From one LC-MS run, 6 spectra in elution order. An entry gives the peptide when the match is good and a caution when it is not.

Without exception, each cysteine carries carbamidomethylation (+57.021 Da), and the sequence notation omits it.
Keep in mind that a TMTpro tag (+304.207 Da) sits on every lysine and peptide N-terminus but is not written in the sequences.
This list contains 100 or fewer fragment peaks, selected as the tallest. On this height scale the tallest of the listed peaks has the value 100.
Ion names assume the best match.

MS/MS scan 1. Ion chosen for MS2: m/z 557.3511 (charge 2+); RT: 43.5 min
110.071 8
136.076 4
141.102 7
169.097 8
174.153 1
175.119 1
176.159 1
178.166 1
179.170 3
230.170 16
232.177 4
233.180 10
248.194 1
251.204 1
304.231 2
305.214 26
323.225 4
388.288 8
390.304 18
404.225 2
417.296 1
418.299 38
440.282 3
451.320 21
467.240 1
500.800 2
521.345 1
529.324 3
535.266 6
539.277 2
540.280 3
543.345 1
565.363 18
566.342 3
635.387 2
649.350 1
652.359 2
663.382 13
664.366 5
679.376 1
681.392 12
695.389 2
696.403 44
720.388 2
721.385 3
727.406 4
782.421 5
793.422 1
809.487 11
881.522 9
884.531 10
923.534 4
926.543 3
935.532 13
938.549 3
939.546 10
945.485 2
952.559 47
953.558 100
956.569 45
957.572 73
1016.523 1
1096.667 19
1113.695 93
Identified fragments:
y1 175.119
y6 696.403
b1 418.299
y6-NH3 679.376
a1 390.304
precursor 1113.695
tag ion 305.214
Match: LLPVDPR 65%

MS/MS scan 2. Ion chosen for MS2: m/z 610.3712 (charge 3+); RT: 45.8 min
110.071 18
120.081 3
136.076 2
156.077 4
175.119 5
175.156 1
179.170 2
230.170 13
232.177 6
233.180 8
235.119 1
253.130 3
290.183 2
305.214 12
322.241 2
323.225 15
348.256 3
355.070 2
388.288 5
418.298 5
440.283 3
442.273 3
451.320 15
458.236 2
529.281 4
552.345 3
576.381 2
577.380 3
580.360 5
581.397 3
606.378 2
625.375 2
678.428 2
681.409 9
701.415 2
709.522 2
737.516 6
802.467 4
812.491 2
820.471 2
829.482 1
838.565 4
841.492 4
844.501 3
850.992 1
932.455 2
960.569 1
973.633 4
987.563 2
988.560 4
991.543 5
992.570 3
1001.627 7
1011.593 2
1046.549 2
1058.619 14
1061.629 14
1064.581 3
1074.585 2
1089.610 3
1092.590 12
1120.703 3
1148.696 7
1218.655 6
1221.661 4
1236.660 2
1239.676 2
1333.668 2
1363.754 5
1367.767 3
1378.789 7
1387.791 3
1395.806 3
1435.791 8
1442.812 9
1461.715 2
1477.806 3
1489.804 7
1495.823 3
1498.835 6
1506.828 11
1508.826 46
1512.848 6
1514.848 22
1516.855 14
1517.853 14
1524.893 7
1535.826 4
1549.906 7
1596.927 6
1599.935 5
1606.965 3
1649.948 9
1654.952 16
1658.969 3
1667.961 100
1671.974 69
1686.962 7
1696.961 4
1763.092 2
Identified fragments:
y1 451.320
y2 580.360
y3 681.409
y5 991.543
y6 1092.590
b1 737.516
b2 838.565
b3 1001.627
b4 1148.696
b5++ 625.375
b6 1378.789
y6-H2O 1074.585
a1 709.522
a3 973.633
a4 1120.703
imm. F 120.081
imm. Y 136.076
tag ion 305.214
Match: KTYFTEK 90%
PTMs: only the fixed ones | Share of listed intensity explained: 15%

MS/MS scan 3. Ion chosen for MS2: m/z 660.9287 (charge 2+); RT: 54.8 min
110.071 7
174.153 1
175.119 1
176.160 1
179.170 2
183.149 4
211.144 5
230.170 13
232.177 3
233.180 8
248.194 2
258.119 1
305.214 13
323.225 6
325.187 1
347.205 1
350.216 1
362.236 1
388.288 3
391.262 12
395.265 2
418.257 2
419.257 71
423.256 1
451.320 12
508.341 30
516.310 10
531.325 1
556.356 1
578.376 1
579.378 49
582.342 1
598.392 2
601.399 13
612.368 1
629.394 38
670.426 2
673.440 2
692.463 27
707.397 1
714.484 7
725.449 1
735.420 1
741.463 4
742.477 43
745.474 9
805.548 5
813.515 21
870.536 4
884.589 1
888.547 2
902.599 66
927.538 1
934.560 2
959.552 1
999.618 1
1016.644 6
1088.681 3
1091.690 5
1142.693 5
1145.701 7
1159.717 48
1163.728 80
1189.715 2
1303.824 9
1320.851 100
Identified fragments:
y1 451.320
y2 508.341
y3 579.378
y4 692.463
y5 805.548
y6 902.599
b1 419.257
b2 516.310
b3 629.394
b4 742.477
b5 813.515
b6 870.536
b3-NH3 612.368
b4-NH3 725.449
a1 391.262
a3 601.399
a4 714.484
precursor 1320.851
internal PL-CO 183.149
internal PL 211.144
internal PLIA 395.265
tag ion 305.214
Match: NPLIAGK 99%
PTMs: only the fixed ones | Share of listed intensity explained: 68%

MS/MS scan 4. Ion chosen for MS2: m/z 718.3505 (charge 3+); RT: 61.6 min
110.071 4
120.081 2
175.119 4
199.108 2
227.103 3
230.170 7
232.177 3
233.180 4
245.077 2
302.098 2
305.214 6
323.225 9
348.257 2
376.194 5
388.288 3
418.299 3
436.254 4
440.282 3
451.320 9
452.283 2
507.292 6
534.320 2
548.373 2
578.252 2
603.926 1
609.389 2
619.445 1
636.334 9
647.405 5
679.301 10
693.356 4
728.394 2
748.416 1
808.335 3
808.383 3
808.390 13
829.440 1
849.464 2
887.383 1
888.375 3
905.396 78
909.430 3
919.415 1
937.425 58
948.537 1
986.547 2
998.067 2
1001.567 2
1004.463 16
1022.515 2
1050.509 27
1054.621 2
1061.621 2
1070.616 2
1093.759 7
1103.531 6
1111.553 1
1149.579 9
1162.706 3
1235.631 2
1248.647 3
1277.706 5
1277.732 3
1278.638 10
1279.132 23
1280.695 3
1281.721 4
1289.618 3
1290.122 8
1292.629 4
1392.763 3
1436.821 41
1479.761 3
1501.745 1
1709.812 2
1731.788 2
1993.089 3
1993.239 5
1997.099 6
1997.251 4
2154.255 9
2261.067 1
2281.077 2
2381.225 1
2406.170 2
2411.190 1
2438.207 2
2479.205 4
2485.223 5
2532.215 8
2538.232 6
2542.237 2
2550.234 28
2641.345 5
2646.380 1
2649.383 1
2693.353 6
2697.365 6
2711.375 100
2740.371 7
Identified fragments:
y1 175.119
y3 376.194
y5 578.252
y6 679.301
y7 808.335
y8 905.396
y9 1004.463
y10 1103.531
b1 436.254
b2 507.292
b3 636.334
b4 693.356
b5 808.383
b6 937.425
b7 1050.509
b8 1149.579
b9 1248.647
y8-H2O 887.383
y8-NH3 888.375
b6-H2O 919.415
a6 909.430
a7 1022.515
internal EGD 302.098
tag ion 305.214
Match: MAEGDELVVPETSDNSR 99%
PTMs: only the fixed ones | Share of listed intensity explained: 37%

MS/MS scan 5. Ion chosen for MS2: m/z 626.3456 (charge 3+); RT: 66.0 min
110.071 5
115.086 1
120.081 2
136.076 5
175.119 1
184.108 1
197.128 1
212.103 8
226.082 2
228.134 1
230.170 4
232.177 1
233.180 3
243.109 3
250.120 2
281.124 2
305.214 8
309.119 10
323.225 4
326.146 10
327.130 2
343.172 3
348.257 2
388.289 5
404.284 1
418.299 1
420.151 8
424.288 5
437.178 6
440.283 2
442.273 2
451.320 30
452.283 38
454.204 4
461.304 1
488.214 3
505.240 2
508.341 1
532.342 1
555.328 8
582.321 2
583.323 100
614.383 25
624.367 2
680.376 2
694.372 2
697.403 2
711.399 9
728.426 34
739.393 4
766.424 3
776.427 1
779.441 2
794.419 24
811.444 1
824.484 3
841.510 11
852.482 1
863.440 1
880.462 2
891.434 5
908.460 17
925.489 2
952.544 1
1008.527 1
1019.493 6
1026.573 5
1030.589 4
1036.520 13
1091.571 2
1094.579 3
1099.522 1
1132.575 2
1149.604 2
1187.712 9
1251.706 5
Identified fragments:
y1 451.320
y2 614.383
y3 728.426
y4 841.510
b1 452.283
b2 583.323
b3 680.376
b4 794.419
b5 908.460
b6 1036.520
b7 1149.604
y3-NH3 711.399
y4-NH3 824.484
y5-NH3 952.544
b5-NH3 891.434
b6-NH3 1019.493
b7-NH3 1132.575
a1 424.288
a2 555.328
a4 766.424
a5 880.462
a6 1008.527
internal PN-CO 184.108
internal PN 212.103
internal LN 228.134
internal NQ 243.109
internal PNN 326.146
internal PNNQ 454.204
imm. F 120.081
imm. Y 136.076
tag ion 305.214
Match: FMPNNQLNYK 99%
PTMs: only the fixed ones | Share of listed intensity explained: 75%

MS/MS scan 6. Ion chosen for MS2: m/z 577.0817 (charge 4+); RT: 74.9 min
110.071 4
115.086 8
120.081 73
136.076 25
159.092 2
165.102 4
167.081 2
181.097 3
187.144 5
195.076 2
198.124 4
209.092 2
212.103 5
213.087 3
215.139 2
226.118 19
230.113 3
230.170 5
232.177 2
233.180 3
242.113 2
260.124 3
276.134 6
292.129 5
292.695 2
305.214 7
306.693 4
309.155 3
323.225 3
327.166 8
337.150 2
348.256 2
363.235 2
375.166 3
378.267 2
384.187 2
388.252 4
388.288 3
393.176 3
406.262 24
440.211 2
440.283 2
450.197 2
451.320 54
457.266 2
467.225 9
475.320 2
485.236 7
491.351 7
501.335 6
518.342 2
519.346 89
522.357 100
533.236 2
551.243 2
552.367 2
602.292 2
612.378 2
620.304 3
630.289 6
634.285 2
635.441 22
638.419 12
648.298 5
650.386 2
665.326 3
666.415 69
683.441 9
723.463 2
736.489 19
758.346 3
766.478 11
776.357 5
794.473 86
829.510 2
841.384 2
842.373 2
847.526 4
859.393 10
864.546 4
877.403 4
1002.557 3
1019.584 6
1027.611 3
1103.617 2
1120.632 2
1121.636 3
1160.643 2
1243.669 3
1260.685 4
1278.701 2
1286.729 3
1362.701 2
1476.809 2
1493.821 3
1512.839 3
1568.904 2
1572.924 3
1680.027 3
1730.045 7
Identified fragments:
y1 451.320
y2 522.357
y3 635.441
y4 736.489
y5 864.546
y6 1027.611
y9 1286.729
b1 406.262
b2 519.346
b3 666.415
b4 794.473
b6 1019.584
b7 1120.632
b9 1278.701
y5-NH3 847.526
y11-H2O 1493.821
b2-H2O 501.335
b6-NH3 1002.557
b9-H2O 1260.685
a1 378.267
a2 491.351
a3 638.419
a4 766.478
internal TL-CO 187.144
internal QP-CO 198.124
internal QT-H2O 212.103
internal TL 215.139
internal QP 226.118
internal QT 230.113
internal TGT-H2O 242.113
internal TGT 260.124
internal FQ 276.134
internal YQ 292.129
internal PQT-H2O 309.155
internal PQT 327.166
internal TYQ-H2O 375.166
internal PQTG 384.187
internal TYQ 393.176
internal GTYQ 450.197
internal PQTGT 485.236
internal PQTGTY 648.298
imm. F 120.081
imm. Y 136.076
tag ion 305.214
Match: TLFQPQTGTYQTLAK 99%
PTMs: only the fixed ones | Share of listed intensity explained: 81%

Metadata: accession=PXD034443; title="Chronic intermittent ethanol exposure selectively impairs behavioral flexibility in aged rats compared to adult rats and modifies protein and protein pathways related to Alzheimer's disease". The sample was prepared from Rattus norvegicus. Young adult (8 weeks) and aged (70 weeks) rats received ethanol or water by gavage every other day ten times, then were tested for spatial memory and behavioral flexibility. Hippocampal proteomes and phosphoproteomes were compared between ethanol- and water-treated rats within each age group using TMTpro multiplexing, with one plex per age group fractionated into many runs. Conditions of this sample: material: hippocampus; time: aged (70 weeks old at start); tmt mix: ethanol gavage and water gavage rats; fraction: 5. enzyme=trypsin. Analysis was carried out on Q Exactive HF.